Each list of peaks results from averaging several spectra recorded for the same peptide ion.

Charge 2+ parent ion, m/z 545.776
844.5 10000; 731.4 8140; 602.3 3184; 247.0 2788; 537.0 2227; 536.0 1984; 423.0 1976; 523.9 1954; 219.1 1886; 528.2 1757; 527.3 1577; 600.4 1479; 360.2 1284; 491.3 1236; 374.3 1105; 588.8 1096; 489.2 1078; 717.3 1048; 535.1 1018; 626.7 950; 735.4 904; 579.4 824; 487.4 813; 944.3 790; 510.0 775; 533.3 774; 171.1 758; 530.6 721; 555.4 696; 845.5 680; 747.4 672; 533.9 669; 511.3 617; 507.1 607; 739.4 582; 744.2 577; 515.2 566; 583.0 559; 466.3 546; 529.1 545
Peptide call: DMLEDLNIK 0.99
Calculated monoisotopic mass: 1089.5376 Da | Explained intensity: 60% | Bonds covered: 6 of 8 | Source protein: Corticosteroid-binding globulin (Serpina6, P31211) | Species: Rattus norvegicus | Stretches of unproven order: D1-M2, N7-I8
Explained peaks:
844.5  y7
731.4  y6
602.3  y5
247.0  b2
537.0  parent-18^2
423.0  y7^2
219.1  a2
360.2  b3
374.3  y3
489.2  b4
717.3  b6
487.4  y4
944.3  b8
845.5  y7 isotope

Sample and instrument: The sample under study is from Rattus norvegicus. Fragmentation: CID. MS2 resolution: low (0.5 m/z tolerance).